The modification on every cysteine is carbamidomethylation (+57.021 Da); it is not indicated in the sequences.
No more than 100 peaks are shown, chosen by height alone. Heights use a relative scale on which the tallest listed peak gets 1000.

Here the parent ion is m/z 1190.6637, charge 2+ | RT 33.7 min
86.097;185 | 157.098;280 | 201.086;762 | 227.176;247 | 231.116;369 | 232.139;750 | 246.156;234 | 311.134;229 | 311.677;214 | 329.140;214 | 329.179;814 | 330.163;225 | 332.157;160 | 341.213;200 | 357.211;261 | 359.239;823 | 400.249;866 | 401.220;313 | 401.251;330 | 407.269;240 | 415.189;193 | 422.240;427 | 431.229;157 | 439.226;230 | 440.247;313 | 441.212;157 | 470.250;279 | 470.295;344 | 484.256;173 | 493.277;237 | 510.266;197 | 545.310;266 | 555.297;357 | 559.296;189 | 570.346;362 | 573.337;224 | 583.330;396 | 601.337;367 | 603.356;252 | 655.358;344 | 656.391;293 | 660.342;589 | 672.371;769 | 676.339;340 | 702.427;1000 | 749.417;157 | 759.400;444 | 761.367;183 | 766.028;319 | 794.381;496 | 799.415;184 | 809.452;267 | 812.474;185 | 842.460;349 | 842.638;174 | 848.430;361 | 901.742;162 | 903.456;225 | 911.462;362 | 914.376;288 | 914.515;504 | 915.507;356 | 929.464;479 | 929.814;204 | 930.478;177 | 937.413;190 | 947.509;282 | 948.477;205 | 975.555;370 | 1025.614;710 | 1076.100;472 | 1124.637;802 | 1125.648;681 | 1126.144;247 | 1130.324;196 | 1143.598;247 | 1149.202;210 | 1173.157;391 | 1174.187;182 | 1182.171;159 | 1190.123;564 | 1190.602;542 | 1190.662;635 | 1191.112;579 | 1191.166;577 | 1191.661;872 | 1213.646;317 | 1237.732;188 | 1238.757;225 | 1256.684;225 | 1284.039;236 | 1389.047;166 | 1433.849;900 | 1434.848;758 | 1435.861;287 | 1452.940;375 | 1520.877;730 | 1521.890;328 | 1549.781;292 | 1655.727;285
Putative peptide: MVTVGIASTSPVLPLPDVMLLAR, probability 99%
Precursor mass error: -5.9 ppm; Bonds covered: 15 of 22; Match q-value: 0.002; Source protein: Golgi associated RAB2B interactor family member 3 (GARIN3, A0A9L0SY79); Residues: 123-145
Labelled peaks: 86.097 = L/I immonium; 231.116 = b2; 246.156 = y2; 329.179 = internal GIAS; 332.157 = b3; 357.211 = internal VTVG; 359.239 = y3; 431.229 = b4; 470.250 = b5-H2O; 573.337 = a6; 583.330 = b6-H2O; 601.337 = b6; 603.356 = y5; 672.371 = b7; 702.427 = y6; 759.400 = b8; 842.460 = b9-H2O; 914.515 = y8; 929.464 = b10-H2O; 975.555 = y19(2+); 1124.637 = y10; 1125.648 = y10 iso1; 1143.598 = b12; 1182.171 = parent-NH3(2+); 1190.662 = parent(2+); 1191.166 = parent(2+) iso1; 1191.661 = parent(2+) iso2; 1237.732 = y11; 1256.684 = b13; 1433.849 = y13; 1434.848 = y13 iso1; 1435.861 = y13 iso2; 1520.877 = y14; 1521.890 = y14 iso1

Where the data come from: Protease: trypsin. MS2 fragmentation method: CID.